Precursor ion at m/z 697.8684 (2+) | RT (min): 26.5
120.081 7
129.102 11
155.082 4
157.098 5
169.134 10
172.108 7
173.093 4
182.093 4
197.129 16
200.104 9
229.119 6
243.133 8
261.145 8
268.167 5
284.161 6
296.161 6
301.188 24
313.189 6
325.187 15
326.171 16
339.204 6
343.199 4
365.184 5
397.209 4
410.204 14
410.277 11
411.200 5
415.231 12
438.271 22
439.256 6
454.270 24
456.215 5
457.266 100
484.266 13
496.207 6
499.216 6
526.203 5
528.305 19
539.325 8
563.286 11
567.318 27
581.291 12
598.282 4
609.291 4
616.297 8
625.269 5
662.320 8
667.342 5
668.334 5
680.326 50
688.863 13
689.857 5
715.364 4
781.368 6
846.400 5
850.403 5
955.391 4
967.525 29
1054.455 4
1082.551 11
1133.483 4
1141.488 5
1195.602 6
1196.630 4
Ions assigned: y3 +PGK = 301.188, y4 +N = 415.231, y9 = 967.525, y9(2+) = 484.266, y10 +D = 1082.551, b2 +QA = 200.104, b3 +L = 313.189, y1-18 = 129.102, y3-17 = 284.161, b2-18 = 182.093, b3-17 = 296.161, b4-18 = 410.204, b8-17 = 850.403, a2 = 172.108, precursor-18(2+) = 688.863, LNP internal = 325.187, LDP internal = 326.171, ALDP internal = 397.209, LLNP internal = 438.271, PDNLLN internal = 667.342
Call: QALDPDNLLNPGK 0.99
Calculated monoisotopic mass: 1393.7201 Da; Precursor mass error: +1.5 ppm; Measured neutral mass: 1393.722 Da; Order not fixed by the main ion series: Q1-A2, P5-L9, P11-K13

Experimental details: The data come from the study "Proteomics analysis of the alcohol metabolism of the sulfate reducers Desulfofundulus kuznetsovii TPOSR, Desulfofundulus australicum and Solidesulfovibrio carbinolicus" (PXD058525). Sample conditions: organism: Desulfofundulus kuznetsovii; strain: TPOSR; material: cells; genotype: wild type; treatment: electron donor: lactate (control); dose: 20 mM; time: mid-exponential phase; setting: 55 °C. The peptides result from digestion with trypsin. Fragmentation was carried out by HCD, with Orbitrap Exploris 480 as the instrument.